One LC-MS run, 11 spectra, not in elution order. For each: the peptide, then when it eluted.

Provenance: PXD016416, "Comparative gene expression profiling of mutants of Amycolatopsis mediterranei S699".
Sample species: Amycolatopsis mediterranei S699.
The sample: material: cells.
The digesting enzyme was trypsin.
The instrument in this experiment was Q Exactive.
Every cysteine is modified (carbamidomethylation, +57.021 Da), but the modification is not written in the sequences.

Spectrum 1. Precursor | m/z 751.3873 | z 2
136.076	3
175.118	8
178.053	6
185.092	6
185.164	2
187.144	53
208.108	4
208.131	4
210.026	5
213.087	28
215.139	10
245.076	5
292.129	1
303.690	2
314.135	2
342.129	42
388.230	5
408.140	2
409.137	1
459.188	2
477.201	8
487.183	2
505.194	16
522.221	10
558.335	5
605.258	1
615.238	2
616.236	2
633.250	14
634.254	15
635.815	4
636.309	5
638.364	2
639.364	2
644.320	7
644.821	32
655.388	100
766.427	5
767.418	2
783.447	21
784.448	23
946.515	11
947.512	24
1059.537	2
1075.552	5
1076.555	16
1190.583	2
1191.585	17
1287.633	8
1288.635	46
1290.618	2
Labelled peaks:
y(6): 655.39
a(2): 187.14
internal PDE: 342.13
internal PD: 213.09
y(7): 783.45
internal PDEY: 505.19
internal PDEYQ: 633.25
y(8): 946.52
b(2): 215.14
y(11): 1287.63
y(1): 175.12
y(11)²⁺: 644.32
internal PD-CO: 185.09
y(3): 388.23
internal DE: 245.08
y(7)-NH3: 766.43
y(9): 1075.55
y(5): 558.34
Y immonium: 136.08
y(10): 1190.58
internal DEY: 408.14
y(6)-NH3: 638.36
internal YQ: 292.13
Peptide matches:
- TLPDEYQPGLNVR (99%)
Recorded at 39.3 min

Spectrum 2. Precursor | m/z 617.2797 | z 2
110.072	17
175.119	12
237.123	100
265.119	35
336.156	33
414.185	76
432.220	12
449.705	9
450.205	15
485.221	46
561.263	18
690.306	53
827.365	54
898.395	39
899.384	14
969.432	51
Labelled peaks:
a(2): 237.12
y(7)²⁺: 414.19
y(7): 827.37
y(6): 690.31
y(9): 969.43
y(9)²⁺: 485.22
y(8): 898.40
b(2): 265.12
b(3): 336.16
y(5): 561.26
H immonium: 110.07
y(4): 432.22
y(1): 175.12
y(8)²⁺: 449.71
Peptide matches:
- TYAAHEEAGER (99%)
Recorded at 21.2 min

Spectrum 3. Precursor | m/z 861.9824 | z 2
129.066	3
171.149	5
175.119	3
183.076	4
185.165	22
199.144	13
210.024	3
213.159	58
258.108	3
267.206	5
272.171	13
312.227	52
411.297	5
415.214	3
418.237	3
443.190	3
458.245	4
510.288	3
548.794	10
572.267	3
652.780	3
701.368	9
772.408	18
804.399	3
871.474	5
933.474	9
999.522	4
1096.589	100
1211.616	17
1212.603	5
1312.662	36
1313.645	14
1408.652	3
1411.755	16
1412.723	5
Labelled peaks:
y(10): 1096.59
b(2): 213.16
b(3): 312.23
y(12): 1312.66
a(2): 185.17
y(7): 772.41
y(11): 1211.62
y(2): 272.17
internal VV: 199.14
y(10)²⁺: 548.79
y(6): 701.37
internal VV-CO: 171.15
y(8): 871.47
b(4): 411.30
y(3): 458.25
y(9): 999.52
y(1): 175.12
Peptide matches:
- VLVVTDPQVAATAWPR (99%)
Recorded at 55.0 min

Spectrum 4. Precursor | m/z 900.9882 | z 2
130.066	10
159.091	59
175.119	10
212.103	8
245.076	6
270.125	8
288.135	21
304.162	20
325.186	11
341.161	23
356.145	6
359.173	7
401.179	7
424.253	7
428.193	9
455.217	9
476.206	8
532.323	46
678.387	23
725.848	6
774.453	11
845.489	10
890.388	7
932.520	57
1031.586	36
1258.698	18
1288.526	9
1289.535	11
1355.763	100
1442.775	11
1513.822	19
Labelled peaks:
y(13): 1355.76
W immonium: 159.09
y(8): 932.52
y(4): 532.32
y(9): 1031.59
b(3)-H2O: 341.16
y(13)²⁺: 678.39
b(2): 288.14
y(15): 1513.82
y(12): 1258.70
y(6): 774.45
internal PGGL: 325.19
y(7): 845.49
y(1): 175.12
b(4)-H2O: 428.19
internal PGG: 212.10
b(2)-H2O: 270.13
internal PGGLV: 424.25
b(3): 359.17
Peptide matches:
- WTASPGGLVSALEPFLR (99%)
Recorded at 57.9 min

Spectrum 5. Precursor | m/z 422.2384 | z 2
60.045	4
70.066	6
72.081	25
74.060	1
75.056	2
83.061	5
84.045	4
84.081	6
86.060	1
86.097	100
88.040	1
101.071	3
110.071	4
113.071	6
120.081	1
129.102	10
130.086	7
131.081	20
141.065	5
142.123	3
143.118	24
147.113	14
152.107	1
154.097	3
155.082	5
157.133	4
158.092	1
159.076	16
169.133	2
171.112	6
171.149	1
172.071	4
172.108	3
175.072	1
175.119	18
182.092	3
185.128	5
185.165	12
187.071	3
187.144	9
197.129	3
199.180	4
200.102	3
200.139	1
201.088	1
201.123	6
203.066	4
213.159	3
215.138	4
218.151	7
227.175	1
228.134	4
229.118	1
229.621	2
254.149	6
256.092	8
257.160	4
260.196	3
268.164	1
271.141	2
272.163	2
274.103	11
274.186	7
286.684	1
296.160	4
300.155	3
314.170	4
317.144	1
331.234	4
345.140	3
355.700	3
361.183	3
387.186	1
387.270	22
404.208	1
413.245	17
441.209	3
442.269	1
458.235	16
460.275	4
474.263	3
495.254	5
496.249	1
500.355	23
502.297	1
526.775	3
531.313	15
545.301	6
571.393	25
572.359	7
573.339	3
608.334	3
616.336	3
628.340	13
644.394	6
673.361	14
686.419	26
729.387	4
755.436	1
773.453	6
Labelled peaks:
L/I immonium: 86.10
a(2): 143.12
y(1): 175.12
y(7): 673.36
y(5): 545.30
b(2): 171.11
b(3): 228.13
y(4): 474.26
y(6)-NH3²⁺: 300.16
internal GAA: 200.10
y(6): 616.34
y(3): 361.18
y(1)-NH3: 158.09
D immonium: 88.04
a(3): 200.14
Peptide matches:
- GIGAAIADR (99%)
Probably co-isolated: ASDALIVR/2 at m/z 422.75, with b(2) 159.08, b(3) 274.10, y(2) 274.19, b(4) 345.14, y(3) 387.27, y(4) 500.36, y(5) 571.39, y(6) 686.42, y(7) 773.45
Recorded at 30.8 min

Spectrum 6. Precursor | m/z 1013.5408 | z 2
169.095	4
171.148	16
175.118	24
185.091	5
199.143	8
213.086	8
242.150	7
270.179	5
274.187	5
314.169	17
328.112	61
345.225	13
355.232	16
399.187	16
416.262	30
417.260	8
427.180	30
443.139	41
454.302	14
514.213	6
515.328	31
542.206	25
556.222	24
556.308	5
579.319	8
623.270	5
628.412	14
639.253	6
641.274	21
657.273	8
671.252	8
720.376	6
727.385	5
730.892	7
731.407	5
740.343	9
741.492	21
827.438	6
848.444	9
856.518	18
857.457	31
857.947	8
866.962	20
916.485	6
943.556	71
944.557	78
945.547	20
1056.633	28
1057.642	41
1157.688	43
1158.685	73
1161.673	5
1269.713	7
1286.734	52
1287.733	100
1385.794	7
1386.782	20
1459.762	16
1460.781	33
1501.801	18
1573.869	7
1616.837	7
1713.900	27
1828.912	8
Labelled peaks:
y(9) 13C: 944.56
y(9): 943.56
internal DPD: 328.11
y(12): 1286.73
y(11): 1157.69
internal DPDD: 443.14
y(5): 515.33
y(4): 416.26
internal VDPD: 427.18
y(10): 1056.63
y(1): 175.12
internal PDDVE: 556.22
b(6): 641.27
y(7): 741.49
y(8): 856.52
b(3): 314.17
internal IVAA: 355.23
a(2): 171.15
y(6): 628.41
y(3): 345.23
y(16)-NH3²⁺: 848.44
b(7): 740.34
internal PDDVET: 657.27
b(2): 199.14
y(13): 1385.79
y(12)-NH3: 1269.71
internal VAA: 242.15
y(2): 274.19
b(6)-H2O: 623.27
Peptide matches:
- VVDPDDVETLSDLIVAAVR (99%)
Recorded at 69.7 min

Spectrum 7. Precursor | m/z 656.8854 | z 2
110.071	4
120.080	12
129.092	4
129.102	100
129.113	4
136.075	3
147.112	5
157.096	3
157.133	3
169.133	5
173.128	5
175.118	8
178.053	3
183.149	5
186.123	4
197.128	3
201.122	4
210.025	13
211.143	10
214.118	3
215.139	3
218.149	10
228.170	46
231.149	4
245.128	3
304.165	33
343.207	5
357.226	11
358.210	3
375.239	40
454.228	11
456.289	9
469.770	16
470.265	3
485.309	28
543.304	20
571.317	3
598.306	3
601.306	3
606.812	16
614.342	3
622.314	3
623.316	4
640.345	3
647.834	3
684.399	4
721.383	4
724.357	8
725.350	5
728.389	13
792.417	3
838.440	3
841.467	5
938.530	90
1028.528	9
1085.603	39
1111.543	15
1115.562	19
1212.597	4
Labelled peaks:
y(1)-H2O: 129.10
y(9): 938.53
b(2): 228.17
b(3): 375.24
y(10): 1085.60
y(5): 485.31
y(10)²⁺: 543.30
y(9)²⁺: 469.77
y(7): 728.39
F immonium: 120.08
internal PLNE: 454.23
b(3)-H2O: 357.23
b(2)-NH3: 211.14
y(2): 218.15
y(1): 147.11
y(8): 841.47
y(2)-NH3: 201.12
internal FP: 245.13
y(6): 614.34
internal PLNEPA: 622.31
b(3)-NH3: 358.21
Peptide matches:
- VKFPLNEPAVAK (99%)
Recorded at 36.7 min

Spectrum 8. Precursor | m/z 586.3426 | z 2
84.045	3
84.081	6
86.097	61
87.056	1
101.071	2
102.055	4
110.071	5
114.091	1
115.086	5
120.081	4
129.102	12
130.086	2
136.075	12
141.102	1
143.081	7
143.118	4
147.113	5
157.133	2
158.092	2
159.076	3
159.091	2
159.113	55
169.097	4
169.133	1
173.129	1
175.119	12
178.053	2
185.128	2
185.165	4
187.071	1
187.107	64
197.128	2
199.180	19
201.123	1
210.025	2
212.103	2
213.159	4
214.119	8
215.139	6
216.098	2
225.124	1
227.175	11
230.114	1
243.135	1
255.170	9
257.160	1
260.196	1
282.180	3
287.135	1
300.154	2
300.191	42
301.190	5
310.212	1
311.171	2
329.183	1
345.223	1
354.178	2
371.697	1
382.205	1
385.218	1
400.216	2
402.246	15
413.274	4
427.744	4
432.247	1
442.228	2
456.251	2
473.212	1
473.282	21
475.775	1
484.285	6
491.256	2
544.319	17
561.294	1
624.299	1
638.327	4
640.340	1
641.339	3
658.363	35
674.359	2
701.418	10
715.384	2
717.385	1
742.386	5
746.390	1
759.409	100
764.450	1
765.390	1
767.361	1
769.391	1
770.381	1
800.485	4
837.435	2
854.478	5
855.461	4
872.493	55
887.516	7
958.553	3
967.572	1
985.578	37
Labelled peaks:
y(8): 759.41
b(2): 187.11
L/I immonium: 86.10
y(9): 872.49
a(2): 159.11
b(3): 300.19
y(10): 985.58
y(7): 658.36
y(5): 473.28
internal LL-CO: 199.18
y(6): 544.32
y(4): 402.25
y(1): 175.12
internal LL: 227.18
internal LT: 215.14
y(10)-H2O²⁺: 484.29
y(8)-NH3: 742.39
y(9)-H2O: 854.48
y(9)-H2O²⁺: 427.74
b(2)-H2O: 169.10
internal VL: 213.16
y(9)-NH3: 855.46
internal VL-CO: 185.17
b(4): 413.27
y(7)-NH3: 641.34
b(3)-H2O: 282.18
internal LT-H2O: 197.13
internal LTN-H2O: 311.17
internal TN: 216.10
internal LTNA: 400.22
y(1)-NH3: 158.09
y(5)-NH3: 456.25
y(8)-NH3²⁺: 371.70
y(10)-H2O: 967.57
y(4)-NH3: 385.22
N immonium: 87.06
y(3): 345.22
internal LTN: 329.18
internal TNA: 287.14
Peptide matches:
- SVLLTNAAGGLR (99%)
Probably co-isolated: AAAASVGVDAVLK/2 at m/z 586.34, with b(2) 143.08, y(1) 147.11, b(3) 214.12, y(2) 260.20, y(7) 701.42, y(8) 800.49, y(9) 887.52, y(10) 958.55
Recorded at 39.0 min

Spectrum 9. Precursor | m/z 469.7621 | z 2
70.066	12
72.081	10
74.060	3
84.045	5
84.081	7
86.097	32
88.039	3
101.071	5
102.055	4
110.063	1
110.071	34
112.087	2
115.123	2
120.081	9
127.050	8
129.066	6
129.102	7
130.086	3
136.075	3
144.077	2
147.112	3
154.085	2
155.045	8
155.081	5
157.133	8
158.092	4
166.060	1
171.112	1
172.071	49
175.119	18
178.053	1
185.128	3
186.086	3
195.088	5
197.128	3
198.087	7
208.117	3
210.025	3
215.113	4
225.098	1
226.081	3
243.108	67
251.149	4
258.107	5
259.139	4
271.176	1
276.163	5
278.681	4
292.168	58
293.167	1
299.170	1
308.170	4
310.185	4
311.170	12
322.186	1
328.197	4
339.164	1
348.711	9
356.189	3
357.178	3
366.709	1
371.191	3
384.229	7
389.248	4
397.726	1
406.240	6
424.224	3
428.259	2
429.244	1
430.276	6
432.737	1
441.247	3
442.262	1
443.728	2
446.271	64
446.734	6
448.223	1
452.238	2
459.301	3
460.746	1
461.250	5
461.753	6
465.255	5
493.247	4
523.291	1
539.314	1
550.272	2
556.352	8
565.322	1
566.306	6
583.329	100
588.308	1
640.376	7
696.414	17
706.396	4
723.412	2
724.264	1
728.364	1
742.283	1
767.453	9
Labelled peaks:
y(5): 583.33
b(3): 243.11
y(4): 446.27
y(5)²⁺: 292.17
b(2): 172.07
H immonium: 110.07
L/I immonium: 86.10
y(1): 175.12
y(6): 696.41
y(7): 767.45
y(6)²⁺: 348.71
internal AI-CO: 157.13
b(2)-NH3: 155.05
y(7)²⁺: 384.23
y(5)-NH3: 566.31
precursor-NH3²⁺: 461.25
a(5): 465.26
y(2): 276.16
internal HG: 195.09
b(5): 493.25
a(3): 215.11
a(4): 328.20
y(3): 389.25
y(1)-NH3: 158.09
y(2)-NH3: 259.14
internal IH: 251.15
internal IHG: 308.17
internal AI: 185.13
y(8)²⁺: 441.25
T immonium: 74.06
b(3)-NH3: 226.08
internal NA: 186.09
b(4): 356.19
a(2): 144.08
R-NH3 immonium: 112.09
y(4)-H2O: 428.26
b(6): 550.27
b(3)-H2O: 225.10
internal AIH: 322.19
internal NAI: 299.17
b(4)-NH3: 339.16
y(4)-NH3: 429.24
internal GL: 171.11
y(5)-H2O: 565.32
y(8)-NH3²⁺: 432.74
Peptide matches:
- GNAIHGLTR (99%)
Recorded at 33.3 min

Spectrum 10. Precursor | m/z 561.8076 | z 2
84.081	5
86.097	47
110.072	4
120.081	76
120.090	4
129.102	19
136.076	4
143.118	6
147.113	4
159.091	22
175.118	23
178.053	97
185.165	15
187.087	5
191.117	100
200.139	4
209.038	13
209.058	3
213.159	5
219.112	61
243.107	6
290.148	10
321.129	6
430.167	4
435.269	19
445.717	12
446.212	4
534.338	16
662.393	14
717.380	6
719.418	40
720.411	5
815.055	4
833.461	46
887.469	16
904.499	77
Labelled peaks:
a(2): 191.12
y(8): 904.50
F immonium: 120.08
b(2): 219.11
L/I immonium: 86.10
y(7): 833.46
y(6): 719.42
y(1): 175.12
y(3): 435.27
y(4): 534.34
y(8)-NH3: 887.47
y(5): 662.39
b(3): 290.15
internal ANG: 243.11
Peptide matches:
- AFANGQVFLR (99%)
Recorded at 50.1 min

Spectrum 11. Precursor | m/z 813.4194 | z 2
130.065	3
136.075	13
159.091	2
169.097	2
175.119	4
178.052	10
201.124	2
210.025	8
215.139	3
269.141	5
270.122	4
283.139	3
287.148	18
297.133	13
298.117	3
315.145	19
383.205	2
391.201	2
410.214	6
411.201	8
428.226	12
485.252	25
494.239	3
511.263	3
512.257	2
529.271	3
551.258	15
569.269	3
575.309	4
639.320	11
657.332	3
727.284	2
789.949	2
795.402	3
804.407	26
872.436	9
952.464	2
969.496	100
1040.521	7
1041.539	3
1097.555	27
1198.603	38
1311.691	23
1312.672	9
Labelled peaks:
y(9): 969.50
y(12): 1198.60
y(11): 1097.56
precursor-H2O²⁺: 804.41
y(9)²⁺: 485.25
y(13): 1311.69
b(2): 315.15
a(2): 287.15
b(2)-H2O: 297.13
b(3): 428.23
b(6)-H2O: 639.32
y(8): 872.44
b(3)-NH3: 411.20
y(10): 1040.52
b(3)-H2O: 410.21
y(1): 175.12
y(5): 575.31
b(2)-NH3: 298.12
internal LT: 215.14
b(6): 657.33
b(5)-NH3: 569.27
b(4)-H2O: 511.26
b(4): 529.27
internal AP: 169.10
y(9)-NH3: 952.46
b(4)-NH3: 512.26
internal LS: 201.12
y(3): 391.20
W immonium: 159.09
Peptide matches:
- QWLTGAPPAEALSER (99%)
Recorded at 44.5 min